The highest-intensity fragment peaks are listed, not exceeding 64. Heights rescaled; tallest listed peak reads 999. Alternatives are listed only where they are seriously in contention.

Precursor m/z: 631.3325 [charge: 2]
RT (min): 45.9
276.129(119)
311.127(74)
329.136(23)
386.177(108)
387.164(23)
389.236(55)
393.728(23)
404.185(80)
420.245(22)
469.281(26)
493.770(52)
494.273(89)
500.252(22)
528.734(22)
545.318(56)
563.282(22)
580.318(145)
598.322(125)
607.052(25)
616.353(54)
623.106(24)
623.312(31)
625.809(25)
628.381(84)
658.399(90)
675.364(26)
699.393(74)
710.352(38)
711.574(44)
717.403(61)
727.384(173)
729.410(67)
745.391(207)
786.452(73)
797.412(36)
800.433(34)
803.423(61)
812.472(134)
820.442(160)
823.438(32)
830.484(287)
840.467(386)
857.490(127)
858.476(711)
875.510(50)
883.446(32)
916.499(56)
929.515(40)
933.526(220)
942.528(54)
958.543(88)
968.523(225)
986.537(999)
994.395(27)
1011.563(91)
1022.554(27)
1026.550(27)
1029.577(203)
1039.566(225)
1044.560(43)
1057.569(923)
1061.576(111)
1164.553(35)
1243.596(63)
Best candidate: EAQLRFIQAW 99%
Mods: none
Formula: C59H88N16O15
Calculated monoisotopic mass: 1260.6615 Da
Precursor mass error: -8.8 ppm
Matched intensity: 78%
Backbone bonds with an ion: 8 of 9
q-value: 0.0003
Stretches of unproven order: E1-A2
Peak identities:
| m/z | ion |
|---|---|
| 276.13 | y2 |
| 311.13 | b3-H2O |
| 329.14 | b3 |
| 386.18 | y3-H2O |
| 387.16 | y3-NH3 |
| 404.19 | y3 |
| 469.28 | internal AQLR |
| 493.77 | b8²⁺ |
| 500.25 | y4-NH3 |
| 545.32 | internal QLRF |
| 580.32 | b5-H2O |
| 598.32 | b5 |
| 717.40 | a6 |
| 727.38 | b6-H2O |
| 745.39 | b6 |
| 803.42 | y6-NH3 |
| 820.44 | y6 |
| 830.48 | a7 |
| 840.47 | b7-H2O |
| 858.48 | b7 |
| 916.50 | y7-NH3 |
| 933.53 | y7 |
| 958.54 | a8 |
| 968.52 | b8-H2O |
| 986.54 | b8 |
| 1029.58 | a9 |
| 1039.57 | b9-H2O |
| 1044.56 | y8-NH3 |
| 1057.57 | b9 |
| 1061.58 | y8 |

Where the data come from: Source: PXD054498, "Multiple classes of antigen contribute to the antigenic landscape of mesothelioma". Sampled organism(s): Homo sapiens. Sample conditions: material: pleural effusion cells; clinical group: epithelioid malignant pleural mesothelioma; extract: HLA class I peptides (W6/32 immunoprecipitation). No protease step here; the peptides were measured undigested. Data were collected on Bruker Daltonics timsTOF series.